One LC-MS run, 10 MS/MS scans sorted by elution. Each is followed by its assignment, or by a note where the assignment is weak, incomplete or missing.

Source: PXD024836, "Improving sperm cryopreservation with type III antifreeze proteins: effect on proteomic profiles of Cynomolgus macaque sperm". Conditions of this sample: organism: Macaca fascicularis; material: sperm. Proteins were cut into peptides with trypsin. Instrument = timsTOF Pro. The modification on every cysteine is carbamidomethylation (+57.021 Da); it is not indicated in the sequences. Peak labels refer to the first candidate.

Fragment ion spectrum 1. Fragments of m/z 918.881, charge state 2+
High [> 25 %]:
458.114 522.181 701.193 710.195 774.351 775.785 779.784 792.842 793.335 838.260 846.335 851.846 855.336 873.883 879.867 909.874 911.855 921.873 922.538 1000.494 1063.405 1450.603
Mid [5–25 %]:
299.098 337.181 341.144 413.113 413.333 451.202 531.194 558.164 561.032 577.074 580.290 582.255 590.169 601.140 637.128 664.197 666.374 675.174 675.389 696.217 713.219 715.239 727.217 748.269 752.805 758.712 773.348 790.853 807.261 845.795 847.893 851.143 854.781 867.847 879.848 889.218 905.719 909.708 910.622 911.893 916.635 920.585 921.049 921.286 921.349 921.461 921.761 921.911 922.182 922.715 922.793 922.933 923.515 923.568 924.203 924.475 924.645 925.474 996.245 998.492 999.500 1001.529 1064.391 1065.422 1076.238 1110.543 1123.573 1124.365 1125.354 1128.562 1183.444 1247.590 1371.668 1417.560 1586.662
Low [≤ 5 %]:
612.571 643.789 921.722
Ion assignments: nothing assigned
Top candidate: no confident match
Neutral mass: 1835.747 Da

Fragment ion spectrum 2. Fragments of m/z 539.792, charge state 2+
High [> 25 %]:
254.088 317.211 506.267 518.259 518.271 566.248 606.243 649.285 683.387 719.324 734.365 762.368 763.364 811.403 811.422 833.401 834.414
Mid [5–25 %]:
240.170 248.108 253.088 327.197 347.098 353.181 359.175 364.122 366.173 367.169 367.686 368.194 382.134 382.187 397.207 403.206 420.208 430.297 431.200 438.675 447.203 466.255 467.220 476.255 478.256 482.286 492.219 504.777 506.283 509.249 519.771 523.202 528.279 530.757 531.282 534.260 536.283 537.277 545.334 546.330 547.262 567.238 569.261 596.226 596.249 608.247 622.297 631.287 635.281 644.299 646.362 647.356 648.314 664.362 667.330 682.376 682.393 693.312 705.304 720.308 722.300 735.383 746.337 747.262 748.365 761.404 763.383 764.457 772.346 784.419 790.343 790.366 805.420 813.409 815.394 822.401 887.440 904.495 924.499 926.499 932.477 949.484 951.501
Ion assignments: a3 at 240.170 | y3 at 317.211 | internal-HDL at 366.173 | b4 at 397.207 | y4 at 430.297 | a5 at 506.267 | parent-NH3 2+ at 531.282 | b5 at 534.260 | y5 at 545.334 | b6-H2O at 631.287 | b6 at 649.285 | y6-H2O at 664.362 | y6 at 682.393 | b7 at 762.368 | y7 at 811.422 | b8-H2O at 815.394 | b8 at 833.401 | y8 at 924.499 | b9 at 932.477
Top candidate: AT[-18.0106]LEHDLAVK [0.85]; alternatively other [0.15]
Calculated monoisotopic mass: 1077.5819 Da
Neutral mass: 1077.569 Da

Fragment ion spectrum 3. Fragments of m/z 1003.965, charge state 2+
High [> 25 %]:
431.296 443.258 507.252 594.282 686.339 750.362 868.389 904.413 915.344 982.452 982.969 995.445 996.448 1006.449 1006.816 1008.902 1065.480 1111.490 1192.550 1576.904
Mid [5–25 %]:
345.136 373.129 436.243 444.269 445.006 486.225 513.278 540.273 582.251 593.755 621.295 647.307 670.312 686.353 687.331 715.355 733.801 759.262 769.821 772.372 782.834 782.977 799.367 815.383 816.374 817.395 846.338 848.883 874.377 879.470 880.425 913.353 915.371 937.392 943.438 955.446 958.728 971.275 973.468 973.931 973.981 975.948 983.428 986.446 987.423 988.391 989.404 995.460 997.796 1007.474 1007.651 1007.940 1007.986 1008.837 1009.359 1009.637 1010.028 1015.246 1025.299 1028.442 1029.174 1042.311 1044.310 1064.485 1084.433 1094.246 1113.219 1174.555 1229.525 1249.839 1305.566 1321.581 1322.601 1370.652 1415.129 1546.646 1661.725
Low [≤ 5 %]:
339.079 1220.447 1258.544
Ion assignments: internal-NEE at 373.129 | b4 at 443.258 | internal-AK[+43.0058]NE at 486.225 | y4 at 507.252 | b5-NH3 at 540.273 | y5 at 594.282 | b6 at 686.353 | y7 at 750.362 | y14 2+ at 782.834 | b7 at 815.383 | y15 2+ at 868.389 | b8 at 943.438 | b9-H2O at 982.452 | b9-NH3 at 983.428 | parent-NH3 2+ at 995.460 | y9 at 1007.474 | y10 at 1064.485 | b10-NH3 at 1111.490 | y11-H2O at 1174.555 | y11 at 1192.550 | y12 at 1321.581 | y14-H2O at 1546.646
Top candidate: VTAK[+43.0058]NEEQGQEGVSCLSK [0.40]; alternatively other [0.60]
Neutral mass: 2005.915 Da

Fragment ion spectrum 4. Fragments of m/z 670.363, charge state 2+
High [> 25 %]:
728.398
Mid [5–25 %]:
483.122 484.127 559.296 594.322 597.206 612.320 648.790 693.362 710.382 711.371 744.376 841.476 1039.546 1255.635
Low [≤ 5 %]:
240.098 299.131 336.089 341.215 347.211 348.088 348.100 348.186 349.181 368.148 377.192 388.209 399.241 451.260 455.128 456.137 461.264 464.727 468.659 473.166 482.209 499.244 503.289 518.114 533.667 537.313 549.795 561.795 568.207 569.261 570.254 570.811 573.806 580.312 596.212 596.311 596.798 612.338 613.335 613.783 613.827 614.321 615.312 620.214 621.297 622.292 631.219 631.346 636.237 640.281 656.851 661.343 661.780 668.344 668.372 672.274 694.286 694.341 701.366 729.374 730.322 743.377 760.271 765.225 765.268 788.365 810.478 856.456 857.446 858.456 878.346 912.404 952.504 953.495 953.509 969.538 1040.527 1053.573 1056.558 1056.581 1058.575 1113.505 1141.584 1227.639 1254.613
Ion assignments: internal-T[-18.0106]SQ at 299.131 | y3-NH3 at 399.241 | b5 at 499.244 | y4 at 503.289 | y10-NH3 2+ at 561.795 | b6-H2O at 594.322 | b6 at 612.338 | y5-H2O at 613.335 | y11 2+ at 613.827 | y5-NH3 at 614.321 | y5 at 631.346 | y6-H2O at 710.382 | y6-NH3 at 711.371 | y6 at 728.398 | y7 at 841.476 | y8-NH3 at 952.504 | y8 at 969.538 | y9-NH3 at 1039.546 | y9 at 1056.581
Top candidate: LST[-18.0106]SQIPQSQIR [0.50]; alternatively LS[-18.0106]TSQIPQSQIR [0.35]; alternatively other [0.15]
The site of the modification is ambiguous.
Neutral mass: 1338.711 Da

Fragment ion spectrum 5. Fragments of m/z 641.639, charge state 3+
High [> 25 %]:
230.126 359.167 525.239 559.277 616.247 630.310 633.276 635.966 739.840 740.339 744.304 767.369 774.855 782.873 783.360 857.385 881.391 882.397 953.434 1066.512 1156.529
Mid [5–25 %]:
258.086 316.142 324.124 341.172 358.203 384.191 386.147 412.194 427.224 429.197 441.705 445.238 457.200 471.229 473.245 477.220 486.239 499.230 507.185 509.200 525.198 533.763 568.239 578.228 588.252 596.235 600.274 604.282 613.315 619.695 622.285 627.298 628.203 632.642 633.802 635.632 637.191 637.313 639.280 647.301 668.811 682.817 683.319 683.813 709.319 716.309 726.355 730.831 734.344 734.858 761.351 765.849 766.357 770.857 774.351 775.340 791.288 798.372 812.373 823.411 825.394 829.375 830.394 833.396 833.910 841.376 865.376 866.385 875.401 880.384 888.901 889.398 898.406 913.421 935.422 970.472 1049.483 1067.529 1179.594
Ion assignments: internal-PC at 258.086 | internal-ADH at 324.124 | y3-NH3 at 341.172 | y3 at 358.203 | b3 at 359.167 | y7 2+ at 384.191 | internal-PCQ at 386.147 | y4-H2O at 427.224 | y8 2+ at 441.705 | y4 at 445.238 | y9 2+ at 477.220 | internal-PCQL at 499.230 | y10-NH3 2+ at 525.239 | y10 2+ at 533.763 | y5 at 559.277 | a5 at 588.252 | b5 at 616.247 | y6 at 630.310 | parent-H2O 3+ at 635.632 | parent-NH3 3+ at 635.966 | b11 2+ at 647.301 | b12 2+ at 682.817 | b12 2+ 13C at 683.319 | a6 at 716.309 | b13-H2O 2+ at 730.831 | y13 2+ at 734.344 | b13 2+ at 739.840 | b13 2+ 13C at 740.339 | b6 at 744.304 | y7 at 767.369 | b14-H2O 2+ at 774.351 | y14 2+ at 782.873 | b14 2+ at 783.360 | b7 at 857.385 | y8-NH3 at 865.376 | y8-NH3 13C at 866.385 | b16-NH3 2+ at 880.384 | y8 at 882.397 | b16 2+ at 888.901 | y16-NH3 2+ at 889.398 | y9-H2O at 935.422 | y9 at 953.434 | b8 at 970.472 | y10-NH3 at 1049.483 | y10 at 1066.512 | b10 at 1156.529 | y11 at 1179.594
Top candidate: QFT[-18.0106]PCQLLADHANSPNK [0.60]; alternatively other [0.40]
Neutral mass: 1921.895 Da

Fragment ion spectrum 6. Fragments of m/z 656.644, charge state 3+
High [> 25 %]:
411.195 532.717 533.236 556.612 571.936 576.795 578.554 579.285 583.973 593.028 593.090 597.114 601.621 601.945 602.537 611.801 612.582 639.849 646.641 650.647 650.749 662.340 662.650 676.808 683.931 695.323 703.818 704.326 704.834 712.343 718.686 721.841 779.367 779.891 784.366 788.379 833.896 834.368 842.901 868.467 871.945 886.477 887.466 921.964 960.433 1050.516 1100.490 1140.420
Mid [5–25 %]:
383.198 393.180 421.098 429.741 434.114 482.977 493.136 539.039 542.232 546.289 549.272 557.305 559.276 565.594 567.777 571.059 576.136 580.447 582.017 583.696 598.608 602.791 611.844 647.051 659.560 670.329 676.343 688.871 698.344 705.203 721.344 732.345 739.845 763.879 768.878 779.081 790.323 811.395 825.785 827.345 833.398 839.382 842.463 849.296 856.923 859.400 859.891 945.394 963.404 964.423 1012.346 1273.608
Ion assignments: a4 at 383.198 | b4-H2O at 393.180 | b4 at 411.195 | b11 2+ at 567.777 | b6 at 579.285 | parent-H2O 3+ at 650.647 | b7 at 676.343 | b13 2+ at 676.808 | y12 2+ at 695.323 | b14 2+ at 712.343 | y13-H2O 2+ at 721.841 | b15 2+ at 768.878 | y14 2+ at 779.367 | b16 2+ at 833.398 | y7 at 834.368 | b9-H2O at 868.467 | b9 at 886.477 | y8 at 945.394
Top candidate: SSVHPAPPLHE[-18.0106]SMALEHF [0.25]; alternatively other [0.75]
Neutral mass: 1966.910 Da

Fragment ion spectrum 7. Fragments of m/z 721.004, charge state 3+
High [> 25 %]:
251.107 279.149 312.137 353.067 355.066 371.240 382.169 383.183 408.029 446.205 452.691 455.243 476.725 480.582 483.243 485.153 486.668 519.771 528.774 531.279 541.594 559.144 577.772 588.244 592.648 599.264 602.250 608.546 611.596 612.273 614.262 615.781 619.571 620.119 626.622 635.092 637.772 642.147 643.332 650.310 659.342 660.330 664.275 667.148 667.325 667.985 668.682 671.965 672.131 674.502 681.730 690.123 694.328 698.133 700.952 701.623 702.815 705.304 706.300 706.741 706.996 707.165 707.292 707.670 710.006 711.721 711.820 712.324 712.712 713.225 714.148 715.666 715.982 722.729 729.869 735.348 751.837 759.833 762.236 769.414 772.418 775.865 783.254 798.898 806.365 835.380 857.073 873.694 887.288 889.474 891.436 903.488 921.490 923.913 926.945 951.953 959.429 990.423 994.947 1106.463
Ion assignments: y7 2+ at 455.243 | y8-H2O 2+ at 519.771 | y8 2+ at 528.774 | y4 at 531.279 | y9-NH3 2+ at 577.772 | b5-H2O at 612.273 | y10 2+ at 650.310 | y5 at 659.342 | b12 2+ at 751.837 | y6 at 772.418 | b8 at 990.423
Top candidate: QQEIMYS[-18.0106]QDFHIQQVER [0.15]; alternatively QQEIMYSQD[-18.0106]FHIQQVER [0.10]; alternatively QQE[-18.0106]IMYSQDFHIQQVER [0.10]; alternatively other [0.65]
The site of the modification is ambiguous.
Neutral mass: 2159.990 Da

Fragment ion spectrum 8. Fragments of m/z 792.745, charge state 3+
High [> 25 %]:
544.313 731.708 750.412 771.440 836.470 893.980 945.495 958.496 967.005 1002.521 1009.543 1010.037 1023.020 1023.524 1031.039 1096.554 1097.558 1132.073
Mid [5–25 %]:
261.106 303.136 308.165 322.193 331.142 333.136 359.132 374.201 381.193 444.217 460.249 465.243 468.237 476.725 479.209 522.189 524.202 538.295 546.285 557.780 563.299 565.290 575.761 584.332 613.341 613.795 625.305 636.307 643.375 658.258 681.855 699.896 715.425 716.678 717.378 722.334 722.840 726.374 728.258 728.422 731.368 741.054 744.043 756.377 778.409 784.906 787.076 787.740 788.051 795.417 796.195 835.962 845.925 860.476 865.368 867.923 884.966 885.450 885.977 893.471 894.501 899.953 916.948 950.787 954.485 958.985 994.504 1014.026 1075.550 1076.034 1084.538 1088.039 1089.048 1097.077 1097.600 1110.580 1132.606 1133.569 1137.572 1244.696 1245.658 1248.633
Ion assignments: y6 2+ at 322.193 | internal-AMGA at 331.142 | b5 at 444.217 | y5 at 544.313 | y6 at 643.375 | y14 2+ at 699.896 | y21 3+ at 731.368 | y15 2+ at 750.412 | y8 at 771.440 | parent-NH3 3+ at 787.076 | y16 2+ at 835.962 | y16 2+ 13C at 836.470 | y17-NH3 2+ at 884.966 | y17 2+ at 893.471 | y17 2+ 13C at 893.980 | b18 2+ at 916.948 | y10 at 945.495 | y18-NH3 2+ at 958.496 | y18 2+ at 967.005 | y19 2+ at 1002.521 | y20 2+ at 1031.039 | y21-NH3 2+ at 1088.039 | y21 2+ at 1096.554 | y22 2+ at 1132.073
Top candidate: IAMGAFDK[+43.0058]TRPTVSSGAVGLAQR [0.90]
Calculated monoisotopic mass: 2375.2380 Da
Neutral mass: 2375.213 Da

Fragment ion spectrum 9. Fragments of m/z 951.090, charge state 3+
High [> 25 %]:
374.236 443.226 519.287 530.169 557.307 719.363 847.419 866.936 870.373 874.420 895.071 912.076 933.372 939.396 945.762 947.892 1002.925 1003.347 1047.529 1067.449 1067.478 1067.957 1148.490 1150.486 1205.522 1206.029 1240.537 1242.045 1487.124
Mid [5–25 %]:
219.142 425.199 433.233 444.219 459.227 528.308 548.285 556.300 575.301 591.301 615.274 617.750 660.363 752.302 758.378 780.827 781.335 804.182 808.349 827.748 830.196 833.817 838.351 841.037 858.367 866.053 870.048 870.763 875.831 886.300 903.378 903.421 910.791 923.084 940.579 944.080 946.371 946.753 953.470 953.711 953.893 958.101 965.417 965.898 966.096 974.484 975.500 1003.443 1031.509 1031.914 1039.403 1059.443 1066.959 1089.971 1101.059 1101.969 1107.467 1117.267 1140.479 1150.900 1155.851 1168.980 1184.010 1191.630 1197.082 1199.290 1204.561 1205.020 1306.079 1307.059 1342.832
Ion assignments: y4 at 374.236 | b5 at 443.226 | a6 at 528.308 | b6 at 556.300 | b7 at 719.363 | y14 2+ at 780.827 | y14 2+ 13C at 781.335 | y15 2+ at 838.351 | b8 at 847.419 | y23 3+ at 870.048 | y17 2+ at 946.371 | y18 2+ at 1002.925 | b10 at 1047.529 | y19 2+ at 1066.959 | y20 2+ at 1148.490 | y21 2+ at 1205.020 | y21 2+ 13C at 1205.522 | y21 2+ 13C2 at 1206.029 | y22 2+ at 1240.537
Top candidate: ATAQALYQLSEDADNCITMHEN[+0.9840]GAVK [0.60]; alternatively ATAQALYQLSEDADN[+0.9840]CITMHENGAVK [0.10]; alternatively other [0.30]
The site of the modification is ambiguous.
Neutral mass: 2850.248 Da

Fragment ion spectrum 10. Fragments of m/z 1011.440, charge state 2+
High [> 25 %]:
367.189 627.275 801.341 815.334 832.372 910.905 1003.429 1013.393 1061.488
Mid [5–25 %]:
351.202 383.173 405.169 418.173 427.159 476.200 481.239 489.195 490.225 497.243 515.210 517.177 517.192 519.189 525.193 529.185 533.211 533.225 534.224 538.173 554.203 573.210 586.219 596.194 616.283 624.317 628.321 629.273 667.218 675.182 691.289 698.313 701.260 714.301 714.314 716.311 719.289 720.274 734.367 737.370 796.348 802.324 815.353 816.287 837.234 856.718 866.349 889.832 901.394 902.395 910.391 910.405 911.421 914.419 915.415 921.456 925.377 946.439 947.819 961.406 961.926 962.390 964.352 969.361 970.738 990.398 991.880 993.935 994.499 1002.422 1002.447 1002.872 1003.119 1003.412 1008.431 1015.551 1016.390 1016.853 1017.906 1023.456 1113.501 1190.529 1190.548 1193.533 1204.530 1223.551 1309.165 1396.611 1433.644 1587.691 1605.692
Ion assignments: b5-H2O at 515.210 | b5 at 533.225 | b6-NH3 at 573.210 | y5 at 627.275 | a7 at 691.289 | b7-H2O at 701.260 | y6 at 714.314 | b7 at 719.289 | y7 at 801.341 | b8-NH3 at 815.334 | b8 at 832.372 | y16-H2O 2+ at 901.394 | y16 2+ at 910.405 | y16 2+ 13C at 910.905 | y8 at 914.419 | b9 at 961.406 | parent-H2O 2+ at 1002.447 | y9 at 1061.488 | y10 at 1190.548 | b11-NH3 at 1204.530 | y14-NH3 at 1587.691
Top candidate: TTNTDGEIEFISSMEGYK [0.99]
Calculated monoisotopic mass: 2020.8936 Da
Neutral mass: 2020.865 Da